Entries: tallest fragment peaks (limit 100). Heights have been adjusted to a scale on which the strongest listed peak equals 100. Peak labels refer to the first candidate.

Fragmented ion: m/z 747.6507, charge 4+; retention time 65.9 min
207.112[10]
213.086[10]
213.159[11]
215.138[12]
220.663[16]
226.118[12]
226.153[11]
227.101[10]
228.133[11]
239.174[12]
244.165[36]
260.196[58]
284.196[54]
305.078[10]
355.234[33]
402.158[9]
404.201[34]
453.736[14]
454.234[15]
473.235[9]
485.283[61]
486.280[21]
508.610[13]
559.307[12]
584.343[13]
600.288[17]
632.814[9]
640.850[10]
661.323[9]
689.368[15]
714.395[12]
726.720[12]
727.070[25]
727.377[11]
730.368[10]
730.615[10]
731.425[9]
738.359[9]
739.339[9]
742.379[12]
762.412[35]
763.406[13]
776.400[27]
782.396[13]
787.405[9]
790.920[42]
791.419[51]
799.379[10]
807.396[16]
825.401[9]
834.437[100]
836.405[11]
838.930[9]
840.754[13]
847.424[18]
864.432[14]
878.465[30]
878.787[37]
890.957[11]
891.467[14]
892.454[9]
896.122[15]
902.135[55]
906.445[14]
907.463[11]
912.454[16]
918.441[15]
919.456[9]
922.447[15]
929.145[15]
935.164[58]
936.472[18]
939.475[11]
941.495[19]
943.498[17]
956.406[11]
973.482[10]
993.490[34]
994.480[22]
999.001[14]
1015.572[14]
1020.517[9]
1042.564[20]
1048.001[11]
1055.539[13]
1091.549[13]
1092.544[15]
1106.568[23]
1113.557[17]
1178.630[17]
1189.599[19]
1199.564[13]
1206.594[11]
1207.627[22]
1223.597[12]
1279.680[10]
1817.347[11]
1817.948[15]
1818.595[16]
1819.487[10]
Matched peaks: 260.196 y_2, 559.307 y_5, 1015.572 y_9, 1178.630 y_10, 1279.680 y_11, 762.412 y_13²⁺, 508.610 y_13³⁺, 790.920 y_14²⁺, 834.437 y_15²⁺, 941.495 y_17²⁺, 999.001 y_18²⁺, 1055.539 y_19²⁺, 742.379 y_20³⁺, 840.754 y_23³⁺, 902.135 y_25³⁺, 935.164 y_26³⁺, 284.196 b_3, 355.234 b_4, 878.465 b_9, 1106.568 b_11, 1207.627 b_12, 782.396 y_14-NH3²⁺, 1223.597 y_22-NH3²⁺, 1189.599 b_12-H2O, 791.419 y_14²⁺ M+1
Top candidate: ALVAIGTHDLDTLSGPFTYTAKRPSDIK
Posterior probability: 99%
Modifications: none | Monoisotopic mass: 2986.5764 Da | Cleavages seen: 17 of 27 | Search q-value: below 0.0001 | Protein: Phenylalanine--tRNA ligase beta subunit (FARSB, Q9NSD9) | Protein positions: 155-182 | Neutral mass: 2986.574 Da

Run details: Sample from Homo sapiens. The sample: strain: HEK293; material: cell lysate; extract: GFP-Trap affinity pull-down. The protein sample was treated with trypsin for digestion. Spectra were acquired by HCD fragmentation; the instrument was Q Exactive HF-X.